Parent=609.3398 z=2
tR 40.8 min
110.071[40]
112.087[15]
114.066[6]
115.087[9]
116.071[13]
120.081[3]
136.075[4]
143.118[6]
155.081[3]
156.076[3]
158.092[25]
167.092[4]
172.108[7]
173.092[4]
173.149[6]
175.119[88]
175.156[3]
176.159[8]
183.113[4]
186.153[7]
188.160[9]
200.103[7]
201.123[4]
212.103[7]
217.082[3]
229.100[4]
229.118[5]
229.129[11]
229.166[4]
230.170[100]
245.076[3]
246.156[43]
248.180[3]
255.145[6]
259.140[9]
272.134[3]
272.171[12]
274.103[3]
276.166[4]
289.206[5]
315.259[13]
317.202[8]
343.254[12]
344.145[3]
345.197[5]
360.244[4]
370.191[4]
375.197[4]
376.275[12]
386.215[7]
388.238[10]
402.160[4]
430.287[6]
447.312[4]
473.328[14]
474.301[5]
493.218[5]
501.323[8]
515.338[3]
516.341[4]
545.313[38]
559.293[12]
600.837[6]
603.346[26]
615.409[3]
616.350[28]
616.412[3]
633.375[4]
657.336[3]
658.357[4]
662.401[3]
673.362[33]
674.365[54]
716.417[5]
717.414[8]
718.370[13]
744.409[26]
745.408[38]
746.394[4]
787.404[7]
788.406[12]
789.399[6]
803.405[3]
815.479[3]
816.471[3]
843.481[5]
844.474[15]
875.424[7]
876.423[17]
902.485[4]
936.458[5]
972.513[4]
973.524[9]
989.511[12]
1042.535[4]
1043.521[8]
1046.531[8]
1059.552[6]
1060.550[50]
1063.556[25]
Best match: (+229.16)-LSDAQVEAR
Est. probability: 99%
Other possibilities: none found
Modifications: a TMT 6/10/11-plex tag on the N-terminus; Elemental formula: C48[13C]4H89N14[15N]O18; Theoretical neutral mass: 1216.6615 Da; Error: +2.9 ppm; Bond coverage: 8 of 8; Source protein: Centrosomal protein 135kDa, isoform B (Cep135, M9MSL4); Protein positions: 774-782
Interpreted peaks: 112.087: imm. R-NH3, 158.092: y_1-NH3, 175.119: y_1, 229.129: y_2-NH3, 230.170: intact tag, 246.156: y_2, 274.103: internal SDA, 315.259: a_1, 343.254: b_1, 375.197: y_3, 402.160: internal SDAQ, 430.287: b_2, 545.313: b_3, 616.350: b_4, 673.362: y_6, 716.417: a_5, 744.409: b_5, 815.479: a_6, 843.481: b_6, 875.424: y_8, 972.513: b_7

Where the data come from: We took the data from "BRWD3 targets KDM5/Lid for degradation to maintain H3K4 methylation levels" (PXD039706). The biological source of the sample is Drosophila melanogaster. The digesting enzyme was trypsin. Instrument: Orbitrap Fusion (fragmentation by HCD).